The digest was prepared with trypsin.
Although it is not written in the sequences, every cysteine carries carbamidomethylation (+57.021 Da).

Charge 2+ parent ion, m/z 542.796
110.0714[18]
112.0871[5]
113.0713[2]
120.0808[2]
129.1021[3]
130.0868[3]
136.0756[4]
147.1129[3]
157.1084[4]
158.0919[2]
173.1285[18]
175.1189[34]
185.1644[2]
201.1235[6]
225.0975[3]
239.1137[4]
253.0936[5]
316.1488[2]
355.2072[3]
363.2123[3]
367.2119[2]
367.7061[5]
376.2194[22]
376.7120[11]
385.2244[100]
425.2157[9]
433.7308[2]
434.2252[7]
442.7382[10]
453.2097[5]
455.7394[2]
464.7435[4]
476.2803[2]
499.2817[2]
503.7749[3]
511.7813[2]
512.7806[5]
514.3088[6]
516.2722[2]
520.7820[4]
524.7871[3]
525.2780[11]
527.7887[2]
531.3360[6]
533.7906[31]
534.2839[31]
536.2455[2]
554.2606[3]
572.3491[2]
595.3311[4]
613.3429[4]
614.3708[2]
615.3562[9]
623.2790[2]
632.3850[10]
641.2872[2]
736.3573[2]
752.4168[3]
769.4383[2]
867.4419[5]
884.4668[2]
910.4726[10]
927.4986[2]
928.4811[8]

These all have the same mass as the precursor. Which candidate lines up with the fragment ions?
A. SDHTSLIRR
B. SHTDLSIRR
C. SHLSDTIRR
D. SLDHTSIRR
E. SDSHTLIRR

The answer is D. The b and y ions that match come to 5 for A, 8 for B, 7 for C, 15 for D and 5 for E.

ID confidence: 99%
Labelled peaks: H immonium at 110.07, R-NH3 immonium at 112.09, y1-H2O at 157.11, y1-NH3 at 158.09, a2 at 173.13, y1 at 175.12, b2 at 201.12, internal-DH-CO at 225.10, internal-HT at 239.11, internal-DH at 253.09, b3 at 316.15, y6-H2O++ at 376.22, y6-NH3++ at 376.71, y6++ at 385.22, a4 at 425.22, y7-H2O++ at 433.73, y7-NH3++ at 434.23, y7++ at 442.74, b4 at 453.21, b8++ at 455.74, y8++ at 499.28, y4-NH3 at 514.31, y4 at 531.34, precursor-H2O++ at 533.79, precursor-NH3++ at 534.28, b5-H2O at 536.25, b5 at 554.26, y5-H2O at 614.37, y5-NH3 at 615.36, b6-H2O at 623.28, y5 at 632.39, b6 at 641.29, b7-H2O at 736.36, y6-NH3 at 752.42, y6 at 769.44, y7-NH3 at 867.44, y7 at 884.47, b8 at 910.47